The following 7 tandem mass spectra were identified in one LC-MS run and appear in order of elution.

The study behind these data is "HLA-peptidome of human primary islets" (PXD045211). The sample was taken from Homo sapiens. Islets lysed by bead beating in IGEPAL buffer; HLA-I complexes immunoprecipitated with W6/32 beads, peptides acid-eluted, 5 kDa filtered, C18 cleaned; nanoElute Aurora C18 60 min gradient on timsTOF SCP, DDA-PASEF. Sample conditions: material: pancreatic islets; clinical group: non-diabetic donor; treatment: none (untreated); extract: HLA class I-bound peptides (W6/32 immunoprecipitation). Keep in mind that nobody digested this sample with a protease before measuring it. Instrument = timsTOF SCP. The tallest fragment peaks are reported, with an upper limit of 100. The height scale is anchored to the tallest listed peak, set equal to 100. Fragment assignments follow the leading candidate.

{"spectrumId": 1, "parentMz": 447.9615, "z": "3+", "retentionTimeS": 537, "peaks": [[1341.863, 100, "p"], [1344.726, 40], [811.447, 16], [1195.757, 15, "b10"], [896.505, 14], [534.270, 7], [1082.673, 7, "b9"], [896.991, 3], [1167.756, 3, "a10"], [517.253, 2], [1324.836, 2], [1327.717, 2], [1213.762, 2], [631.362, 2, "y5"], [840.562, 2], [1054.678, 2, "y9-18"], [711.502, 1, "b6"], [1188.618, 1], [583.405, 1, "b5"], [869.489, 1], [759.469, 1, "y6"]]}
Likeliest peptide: LRGKKKEELLK, 90%
Mods: none; Chemical formula: C60H112N18O16; Bond coverage: 4 of 10; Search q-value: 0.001

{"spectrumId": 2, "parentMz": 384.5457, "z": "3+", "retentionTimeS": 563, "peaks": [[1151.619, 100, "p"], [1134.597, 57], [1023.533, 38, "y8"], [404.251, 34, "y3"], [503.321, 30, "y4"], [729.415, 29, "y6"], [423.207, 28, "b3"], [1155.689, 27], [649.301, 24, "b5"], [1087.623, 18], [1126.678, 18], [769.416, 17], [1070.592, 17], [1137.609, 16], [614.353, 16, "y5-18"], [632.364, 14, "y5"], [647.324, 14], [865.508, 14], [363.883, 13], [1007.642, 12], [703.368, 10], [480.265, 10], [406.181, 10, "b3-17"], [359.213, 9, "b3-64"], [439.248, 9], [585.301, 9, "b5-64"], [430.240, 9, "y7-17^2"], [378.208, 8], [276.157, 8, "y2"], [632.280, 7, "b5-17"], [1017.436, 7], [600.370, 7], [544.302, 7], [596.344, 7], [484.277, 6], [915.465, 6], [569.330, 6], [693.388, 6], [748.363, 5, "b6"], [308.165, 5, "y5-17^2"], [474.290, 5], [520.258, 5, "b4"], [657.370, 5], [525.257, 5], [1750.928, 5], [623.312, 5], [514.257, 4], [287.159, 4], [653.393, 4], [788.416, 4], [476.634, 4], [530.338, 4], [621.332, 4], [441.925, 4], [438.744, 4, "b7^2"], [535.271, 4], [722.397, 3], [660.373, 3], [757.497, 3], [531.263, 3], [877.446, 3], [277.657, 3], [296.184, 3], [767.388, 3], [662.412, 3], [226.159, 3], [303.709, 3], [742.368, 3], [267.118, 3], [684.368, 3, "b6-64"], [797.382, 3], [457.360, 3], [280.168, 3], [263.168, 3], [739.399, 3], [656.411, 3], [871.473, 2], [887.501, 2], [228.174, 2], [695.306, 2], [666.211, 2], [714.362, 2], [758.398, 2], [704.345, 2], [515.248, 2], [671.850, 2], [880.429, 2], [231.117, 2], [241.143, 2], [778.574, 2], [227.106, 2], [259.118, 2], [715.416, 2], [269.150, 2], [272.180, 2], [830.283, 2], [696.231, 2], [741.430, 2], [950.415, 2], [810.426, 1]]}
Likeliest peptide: KM(ox)FPEVKEK, 99%
Mods: oxidation on M2; Chemical formula: C52H86N12O15S; Bond coverage: 6 of 8; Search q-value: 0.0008

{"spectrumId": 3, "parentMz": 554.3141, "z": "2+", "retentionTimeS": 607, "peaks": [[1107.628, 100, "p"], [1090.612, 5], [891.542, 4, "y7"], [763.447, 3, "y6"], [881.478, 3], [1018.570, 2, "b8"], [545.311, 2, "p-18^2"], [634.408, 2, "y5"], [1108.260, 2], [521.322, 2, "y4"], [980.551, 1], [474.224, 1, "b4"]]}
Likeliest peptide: SEKELFRKA, 90%
Mods: none; Chemical formula: C49H82N14O15; Bond coverage: 5 of 8; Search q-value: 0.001

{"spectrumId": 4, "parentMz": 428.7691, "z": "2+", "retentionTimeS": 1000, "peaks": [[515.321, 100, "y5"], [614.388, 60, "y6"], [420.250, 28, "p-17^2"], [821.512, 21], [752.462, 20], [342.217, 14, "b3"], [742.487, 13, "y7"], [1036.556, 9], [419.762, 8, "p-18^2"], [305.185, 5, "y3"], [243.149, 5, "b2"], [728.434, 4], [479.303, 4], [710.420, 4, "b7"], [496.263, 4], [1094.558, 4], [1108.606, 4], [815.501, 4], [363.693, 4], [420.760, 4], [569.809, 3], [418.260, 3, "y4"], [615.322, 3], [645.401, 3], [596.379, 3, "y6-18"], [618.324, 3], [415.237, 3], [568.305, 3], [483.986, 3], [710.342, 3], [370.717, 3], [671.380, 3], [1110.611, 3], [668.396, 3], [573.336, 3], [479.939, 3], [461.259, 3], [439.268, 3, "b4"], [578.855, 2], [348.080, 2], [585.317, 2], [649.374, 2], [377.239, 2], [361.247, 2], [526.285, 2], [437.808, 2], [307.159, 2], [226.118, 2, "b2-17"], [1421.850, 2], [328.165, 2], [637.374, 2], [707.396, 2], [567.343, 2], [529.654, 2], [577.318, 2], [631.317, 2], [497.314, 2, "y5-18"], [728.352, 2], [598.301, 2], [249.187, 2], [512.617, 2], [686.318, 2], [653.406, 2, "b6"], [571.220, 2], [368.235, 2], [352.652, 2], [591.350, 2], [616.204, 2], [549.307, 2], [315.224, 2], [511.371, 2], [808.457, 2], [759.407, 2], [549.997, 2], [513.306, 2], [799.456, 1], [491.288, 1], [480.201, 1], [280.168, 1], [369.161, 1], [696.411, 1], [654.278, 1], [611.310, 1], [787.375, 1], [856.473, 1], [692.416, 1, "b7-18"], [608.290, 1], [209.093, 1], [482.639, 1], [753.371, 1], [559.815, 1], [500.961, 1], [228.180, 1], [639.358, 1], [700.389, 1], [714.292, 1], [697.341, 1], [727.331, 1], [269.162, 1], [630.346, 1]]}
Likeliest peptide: NKVPLTGK, 99%
Mods: none; Chemical formula: C38H69N11O11; Bond coverage: 7 of 7; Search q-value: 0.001

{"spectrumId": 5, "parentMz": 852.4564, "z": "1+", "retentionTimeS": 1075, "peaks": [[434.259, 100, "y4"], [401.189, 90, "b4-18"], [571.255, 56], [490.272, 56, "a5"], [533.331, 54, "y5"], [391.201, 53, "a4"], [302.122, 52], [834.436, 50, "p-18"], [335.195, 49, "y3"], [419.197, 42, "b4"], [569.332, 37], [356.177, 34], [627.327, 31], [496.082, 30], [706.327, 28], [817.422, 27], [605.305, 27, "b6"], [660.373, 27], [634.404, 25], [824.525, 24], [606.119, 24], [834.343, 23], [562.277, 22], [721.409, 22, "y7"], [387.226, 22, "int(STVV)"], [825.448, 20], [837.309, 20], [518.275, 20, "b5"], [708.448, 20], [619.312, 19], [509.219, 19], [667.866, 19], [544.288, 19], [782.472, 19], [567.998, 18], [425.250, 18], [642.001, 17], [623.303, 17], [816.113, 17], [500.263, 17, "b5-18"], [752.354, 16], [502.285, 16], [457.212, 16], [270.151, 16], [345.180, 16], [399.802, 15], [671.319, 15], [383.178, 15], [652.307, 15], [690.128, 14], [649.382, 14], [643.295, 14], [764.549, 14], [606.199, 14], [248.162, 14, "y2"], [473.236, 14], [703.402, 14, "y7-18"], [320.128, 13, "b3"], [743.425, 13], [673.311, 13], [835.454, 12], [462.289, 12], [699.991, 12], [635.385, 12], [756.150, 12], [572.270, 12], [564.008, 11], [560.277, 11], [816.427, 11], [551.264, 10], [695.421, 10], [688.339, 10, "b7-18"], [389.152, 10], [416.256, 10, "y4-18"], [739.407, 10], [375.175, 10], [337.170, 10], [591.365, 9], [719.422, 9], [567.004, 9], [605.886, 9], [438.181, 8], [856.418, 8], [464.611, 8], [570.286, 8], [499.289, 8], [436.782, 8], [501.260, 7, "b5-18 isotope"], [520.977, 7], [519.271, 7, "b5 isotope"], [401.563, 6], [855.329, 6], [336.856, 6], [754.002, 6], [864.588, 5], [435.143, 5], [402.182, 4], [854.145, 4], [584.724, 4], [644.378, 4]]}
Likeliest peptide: MSTVVSTK, 99%
Mods: none; Chemical formula: C35H65N9O13S; Bond coverage: 5 of 7; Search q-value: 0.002

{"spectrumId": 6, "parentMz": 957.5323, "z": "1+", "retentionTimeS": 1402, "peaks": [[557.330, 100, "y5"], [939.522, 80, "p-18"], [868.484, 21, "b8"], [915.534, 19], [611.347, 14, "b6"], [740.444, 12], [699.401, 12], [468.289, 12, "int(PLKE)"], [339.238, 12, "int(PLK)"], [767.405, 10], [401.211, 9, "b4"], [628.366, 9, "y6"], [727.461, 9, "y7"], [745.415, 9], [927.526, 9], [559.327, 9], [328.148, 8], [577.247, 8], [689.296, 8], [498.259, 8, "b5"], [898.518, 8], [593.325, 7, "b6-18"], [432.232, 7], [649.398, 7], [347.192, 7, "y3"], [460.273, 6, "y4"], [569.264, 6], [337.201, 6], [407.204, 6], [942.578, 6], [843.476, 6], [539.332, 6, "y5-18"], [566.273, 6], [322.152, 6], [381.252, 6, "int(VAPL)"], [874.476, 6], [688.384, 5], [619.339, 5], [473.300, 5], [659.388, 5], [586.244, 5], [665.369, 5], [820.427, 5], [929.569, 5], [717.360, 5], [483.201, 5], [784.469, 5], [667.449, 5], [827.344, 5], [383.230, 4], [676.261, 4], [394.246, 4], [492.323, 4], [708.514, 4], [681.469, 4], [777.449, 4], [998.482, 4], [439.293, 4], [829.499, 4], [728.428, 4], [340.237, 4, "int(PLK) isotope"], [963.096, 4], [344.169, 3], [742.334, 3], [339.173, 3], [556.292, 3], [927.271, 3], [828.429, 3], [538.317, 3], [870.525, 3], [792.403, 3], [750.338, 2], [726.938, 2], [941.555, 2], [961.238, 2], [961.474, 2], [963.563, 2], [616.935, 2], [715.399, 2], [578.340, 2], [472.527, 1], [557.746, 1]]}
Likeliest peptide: TEVAPLKEA, 99%
Mods: none; Chemical formula: C42H72N10O15; Bond coverage: 6 of 8; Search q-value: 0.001

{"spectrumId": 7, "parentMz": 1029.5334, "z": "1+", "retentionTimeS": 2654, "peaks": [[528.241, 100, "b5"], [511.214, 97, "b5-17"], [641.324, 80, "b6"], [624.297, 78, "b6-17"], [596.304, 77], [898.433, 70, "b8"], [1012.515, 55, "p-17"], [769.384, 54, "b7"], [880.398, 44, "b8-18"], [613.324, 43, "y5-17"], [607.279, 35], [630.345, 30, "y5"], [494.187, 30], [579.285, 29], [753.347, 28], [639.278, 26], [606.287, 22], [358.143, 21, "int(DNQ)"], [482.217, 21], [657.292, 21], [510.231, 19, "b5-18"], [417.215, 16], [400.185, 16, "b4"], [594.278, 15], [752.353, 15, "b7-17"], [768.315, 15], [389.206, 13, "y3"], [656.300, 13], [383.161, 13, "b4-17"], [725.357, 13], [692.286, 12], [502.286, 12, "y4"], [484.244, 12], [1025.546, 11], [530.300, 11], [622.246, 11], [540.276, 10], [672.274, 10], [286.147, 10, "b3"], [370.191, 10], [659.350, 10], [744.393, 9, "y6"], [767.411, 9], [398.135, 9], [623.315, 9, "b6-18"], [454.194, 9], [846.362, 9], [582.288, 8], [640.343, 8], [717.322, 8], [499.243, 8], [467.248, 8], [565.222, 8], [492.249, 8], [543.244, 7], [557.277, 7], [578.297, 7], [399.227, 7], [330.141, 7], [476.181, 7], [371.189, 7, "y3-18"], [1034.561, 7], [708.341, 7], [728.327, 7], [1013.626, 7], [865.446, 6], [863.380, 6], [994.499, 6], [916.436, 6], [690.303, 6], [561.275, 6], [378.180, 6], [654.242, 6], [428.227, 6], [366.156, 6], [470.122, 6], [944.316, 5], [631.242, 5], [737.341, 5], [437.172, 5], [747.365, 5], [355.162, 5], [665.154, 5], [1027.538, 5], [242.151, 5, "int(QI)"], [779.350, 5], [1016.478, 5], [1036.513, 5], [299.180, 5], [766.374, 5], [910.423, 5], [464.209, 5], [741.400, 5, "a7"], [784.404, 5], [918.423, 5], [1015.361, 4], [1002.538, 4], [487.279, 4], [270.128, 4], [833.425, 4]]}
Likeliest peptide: GLDNQIQEI, 99%
Mods: none; Chemical formula: C43H72N12O17; Bond coverage: 6 of 8; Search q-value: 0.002